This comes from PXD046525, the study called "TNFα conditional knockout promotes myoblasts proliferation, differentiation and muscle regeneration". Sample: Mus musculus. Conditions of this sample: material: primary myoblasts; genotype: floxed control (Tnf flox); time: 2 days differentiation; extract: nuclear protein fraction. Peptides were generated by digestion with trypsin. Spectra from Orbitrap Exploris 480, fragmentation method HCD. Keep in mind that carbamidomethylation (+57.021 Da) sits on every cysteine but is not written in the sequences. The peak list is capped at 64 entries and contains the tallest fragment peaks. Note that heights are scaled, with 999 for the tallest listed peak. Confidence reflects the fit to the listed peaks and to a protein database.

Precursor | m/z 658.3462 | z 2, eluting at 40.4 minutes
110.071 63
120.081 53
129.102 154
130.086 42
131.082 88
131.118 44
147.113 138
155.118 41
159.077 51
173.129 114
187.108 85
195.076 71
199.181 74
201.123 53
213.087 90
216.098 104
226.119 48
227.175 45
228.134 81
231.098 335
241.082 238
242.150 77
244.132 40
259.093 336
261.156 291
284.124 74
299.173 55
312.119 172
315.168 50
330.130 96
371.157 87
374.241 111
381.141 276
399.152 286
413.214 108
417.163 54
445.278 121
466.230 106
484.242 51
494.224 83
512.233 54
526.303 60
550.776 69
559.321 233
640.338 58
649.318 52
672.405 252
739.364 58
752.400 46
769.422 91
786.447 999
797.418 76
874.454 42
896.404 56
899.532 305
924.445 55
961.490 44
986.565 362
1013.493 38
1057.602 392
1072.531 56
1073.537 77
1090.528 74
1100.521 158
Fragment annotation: y(1) = 147.113 | y(2) = 261.156 | y(3) = 374.241 | y(4) = 445.278 | y(5) = 559.321 | y(6) = 672.405 | y(7) = 786.447 | y(8) = 899.532 | y(9) = 986.565 | y(10) = 1057.602 | b(2) = 259.093 | b(3) = 330.130 | b(4) = 417.163 | y(1)-H2O = 129.102 | y(1)-NH3 = 130.086 | y(2)-NH3 = 244.132 | y(7)-NH3 = 769.422 | b(2)-H2O = 241.082 | b(3)-H2O = 312.119 | b(4)-H2O = 399.152 | b(5)-H2O = 512.233 | b(7)-H2O = 739.364 | b(9)-H2O = 924.445 | a(2) = 231.098 | internal-AS-CO = 131.082 | internal-AS = 159.077 | internal-SI-CO = 173.129 | internal-SI = 201.123 | internal-IN = 228.134 | internal-LNA = 299.173 | internal-SIN = 315.168 | internal-NLNA = 413.214
Assignment: EEASINLNAINK
Confidence: 99%
Modifications: none | Explained intensity: 71% | Peptide ends: one end was not made by the enzyme | Residues the ladder does not order: none